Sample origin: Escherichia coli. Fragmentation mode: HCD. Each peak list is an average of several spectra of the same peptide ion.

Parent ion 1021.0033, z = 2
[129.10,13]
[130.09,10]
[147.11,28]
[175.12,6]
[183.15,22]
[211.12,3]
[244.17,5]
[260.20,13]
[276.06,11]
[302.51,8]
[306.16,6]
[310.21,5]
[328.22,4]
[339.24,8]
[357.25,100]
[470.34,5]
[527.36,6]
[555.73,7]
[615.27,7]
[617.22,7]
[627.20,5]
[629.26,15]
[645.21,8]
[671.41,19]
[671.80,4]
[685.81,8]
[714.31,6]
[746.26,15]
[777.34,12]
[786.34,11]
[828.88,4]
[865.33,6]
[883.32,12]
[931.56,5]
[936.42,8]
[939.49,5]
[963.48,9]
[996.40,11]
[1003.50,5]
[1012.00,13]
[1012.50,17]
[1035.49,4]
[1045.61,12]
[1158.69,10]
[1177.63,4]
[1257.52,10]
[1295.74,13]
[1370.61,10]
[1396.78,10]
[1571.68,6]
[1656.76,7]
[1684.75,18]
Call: DC[Carbamidomethyl]MTHTHINFIGSGLPLK
Reliability: 0.99
Alternatives: nothing close
Modifications: carbamidomethylation on C2 | Chemical formula: C89H141N25O26S2 | Calculated mass: 2039.9921 Da | Protein match: Uncharacterized oxidoreductase YdhV (ydhV, P76192) | Residues: 492-509 | Stretches of unproven order: M3-H5
Peaks accounted for: {"y1-H2O": 129.10, "y1-NH3": 130.09, "y1": 147.11, "y2": 260.20, "b2": 276.06, "y3-H2O": 339.24, "y3": 357.25, "y4": 470.34, "y5": 527.36, "b9^2": 555.73, "a5": 617.22, "b5-H2O": 627.20, "b10^2": 629.26, "b5": 645.21, "y7": 671.41, "b11^2": 685.81, "b12^2": 714.31, "b6": 746.26, "b14-H2O^2": 777.34, "b14^2": 786.34, "b7": 883.32, "y9": 931.56, "y17^2": 963.48, "b8": 996.40, "precursor-H2O^2": 1012.00, "precursor-NH3^2": 1012.50, "y10": 1045.61, "y11": 1158.69, "b10": 1257.52, "y12": 1295.74, "b11": 1370.61, "y13": 1396.78, "b14": 1571.68, "a15": 1656.76, "b15": 1684.75}